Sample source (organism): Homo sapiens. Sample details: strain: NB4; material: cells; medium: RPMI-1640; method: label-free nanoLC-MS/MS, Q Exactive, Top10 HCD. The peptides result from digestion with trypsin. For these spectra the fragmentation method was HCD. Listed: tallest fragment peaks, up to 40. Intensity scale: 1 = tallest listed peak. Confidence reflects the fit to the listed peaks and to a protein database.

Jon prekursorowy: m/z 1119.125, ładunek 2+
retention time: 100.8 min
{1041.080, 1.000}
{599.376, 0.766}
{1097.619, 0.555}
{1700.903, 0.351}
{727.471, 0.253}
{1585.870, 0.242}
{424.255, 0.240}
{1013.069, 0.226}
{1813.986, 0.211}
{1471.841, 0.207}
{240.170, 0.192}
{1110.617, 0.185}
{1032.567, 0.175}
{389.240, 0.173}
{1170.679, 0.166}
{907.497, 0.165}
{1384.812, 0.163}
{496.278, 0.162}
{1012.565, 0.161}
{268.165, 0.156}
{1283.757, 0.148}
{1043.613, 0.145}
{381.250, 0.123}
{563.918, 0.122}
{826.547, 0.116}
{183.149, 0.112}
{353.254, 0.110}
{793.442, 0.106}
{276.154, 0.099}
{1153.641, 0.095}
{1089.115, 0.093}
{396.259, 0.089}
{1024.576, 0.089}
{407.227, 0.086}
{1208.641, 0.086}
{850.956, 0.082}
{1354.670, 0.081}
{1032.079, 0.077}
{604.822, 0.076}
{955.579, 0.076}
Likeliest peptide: (+43.01)-IGPILDNSTLQSEVKPILEK, probability 99%
Chemical formula: C99H169N25O33
Calculated mass: 2236.2315 Da
Intensity explained: 75%
Backbone bonds with an ion: 15 of 19
Protein match: Serine/threonine-protein phosphatase 2A 65 kDa regulatory subunit A alpha isoform (PPP2R1A, P30153)
Position in protein: 547-566
Observed mass: 2236.235 Da
Order not fixed by the main ion series: P3-I4, Q11-S12, P16-I17, E19-K20
Fragment assignments: 1041.080 y19++, 599.376 y5, 1700.903 y15, 727.471 y6, 1585.870 y14, 424.255 b4, 1013.069 y18++ isotope, 1813.986 y16, 1471.841 y13, 1110.617 p-NH3++, 1032.567 y19-NH3++, 389.240 y3, 1170.679 y10, 907.497 y16++, 1384.812 y12, 1012.565 y18++, 268.165 int(GPI), 1283.757 y11, 381.250 int(GPIL), 826.547 y7, 793.442 y14++, 276.154 y2, 1153.641 y10-NH3, 396.259 a4, 850.956 y15++, 1032.079 y19-H2O++, 955.579 y8